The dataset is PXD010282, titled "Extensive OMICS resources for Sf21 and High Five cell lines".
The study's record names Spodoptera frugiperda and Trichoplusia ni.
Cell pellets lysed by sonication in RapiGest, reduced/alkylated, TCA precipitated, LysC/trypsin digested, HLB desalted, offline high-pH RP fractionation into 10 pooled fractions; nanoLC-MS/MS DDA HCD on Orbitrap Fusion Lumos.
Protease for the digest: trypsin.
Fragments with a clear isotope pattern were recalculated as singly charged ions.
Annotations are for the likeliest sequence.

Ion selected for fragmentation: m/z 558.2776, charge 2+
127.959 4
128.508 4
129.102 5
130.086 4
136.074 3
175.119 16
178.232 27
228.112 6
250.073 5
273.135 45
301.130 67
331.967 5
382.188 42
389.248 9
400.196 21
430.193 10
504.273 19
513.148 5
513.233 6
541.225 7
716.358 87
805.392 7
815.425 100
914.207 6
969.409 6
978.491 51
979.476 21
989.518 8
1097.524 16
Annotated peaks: 175.119 = y1, 389.248 = y3, 504.273 = y4, 716.358 = y6, 815.425 = y7, 978.491 = y8, 301.130 = b2, 400.196 = b3, 382.188 = b3-H2O, 273.135 = a2, 136.074 = Imm-Y
Top candidate: HYVPDDTLR (prob. 0.99)
Molecular formula: C49H74N14O16
Calculated mass: 1114.5407 Da
Mass error: -0.1 ppm
Backbone bonds with an ion: 6 of 8
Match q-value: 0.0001
Measured neutral mass: 1114.541 Da
Order taken from the database: P4-D5, T7-L8